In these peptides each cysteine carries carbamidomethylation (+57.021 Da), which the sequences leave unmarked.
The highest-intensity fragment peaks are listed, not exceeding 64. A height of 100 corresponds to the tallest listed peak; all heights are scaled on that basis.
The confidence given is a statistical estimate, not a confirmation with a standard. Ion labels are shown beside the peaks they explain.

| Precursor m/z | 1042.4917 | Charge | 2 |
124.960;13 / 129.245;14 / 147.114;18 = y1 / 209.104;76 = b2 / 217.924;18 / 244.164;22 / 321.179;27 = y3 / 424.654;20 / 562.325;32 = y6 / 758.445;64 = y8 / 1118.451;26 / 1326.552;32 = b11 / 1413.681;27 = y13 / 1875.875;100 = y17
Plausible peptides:
1. HAPDIHN[Deamidated]DDYFPVLGASSK: likely

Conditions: Species listed for the study: Spodoptera frugiperda and Trichoplusia ni. Proteolysis was carried out with trypsin. These are deconvoluted peaks, so an ion of higher charge, the precursor included, can appear at its 1+ m/z.